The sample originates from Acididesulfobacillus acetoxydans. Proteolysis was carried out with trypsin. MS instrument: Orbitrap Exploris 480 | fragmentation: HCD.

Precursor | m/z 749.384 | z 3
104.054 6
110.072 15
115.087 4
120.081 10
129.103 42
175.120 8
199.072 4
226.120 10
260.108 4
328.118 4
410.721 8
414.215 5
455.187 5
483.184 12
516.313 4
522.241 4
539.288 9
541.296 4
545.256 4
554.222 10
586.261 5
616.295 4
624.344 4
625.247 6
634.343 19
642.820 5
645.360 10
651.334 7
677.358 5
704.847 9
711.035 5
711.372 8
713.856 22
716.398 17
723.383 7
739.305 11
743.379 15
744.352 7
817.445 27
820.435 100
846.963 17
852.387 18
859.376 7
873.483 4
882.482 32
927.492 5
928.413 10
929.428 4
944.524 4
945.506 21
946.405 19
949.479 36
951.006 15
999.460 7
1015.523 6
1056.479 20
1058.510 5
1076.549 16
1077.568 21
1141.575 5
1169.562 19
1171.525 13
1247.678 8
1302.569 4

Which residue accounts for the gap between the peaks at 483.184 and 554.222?
Spacing 71.038 -> alanine (A), residue mass 71.037.

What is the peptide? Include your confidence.
DTEHAANLFGLKEPGNIYTR
Confidence in the match: 0.99

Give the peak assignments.
110.072 = imm H, 120.081 = imm F, 175.120 = y1+, 199.072 = b2-H2O+, 328.118 = b3-H2O+, 410.721 = y7++, 455.187 = a4+, 483.184 = b4+, 539.288 = y9++, 554.222 = b5+, 624.344 = y11++, 634.343 = y17+++, 677.358 = y18+++, 704.847 = b13-H2O++, 711.035 = y19+++, 711.372 = y19+++ iso1, 713.856 = b13++, 723.383 = y6+, 739.305 = b7+, 743.379 = precursor-H2O+++, 820.435 = y7+, 846.963 = y15++, 852.387 = b8+, 873.483 = y16-H2O++, 882.482 = y16++, 949.479 = y8+, 951.006 = y17++, 999.460 = b9+, 1015.523 = y18++, 1056.479 = b10+, 1077.568 = y9+, 1141.575 = a11+, 1169.562 = b11+, 1247.678 = y11+
Looks chimeric with: IYHMAGADSPQMQTAEELVR (3+), giving 414.215 = b3+, 516.313 = y4+, 545.256 = b4+, 616.295 = b5+, 645.360 = y5+, 716.398 = y6+, 744.352 = b7+, 817.445 = y7+, 859.376 = b8+, 945.506 = y8+, 1076.549 = y9+, 1171.525 = b11+, 1302.569 = b12+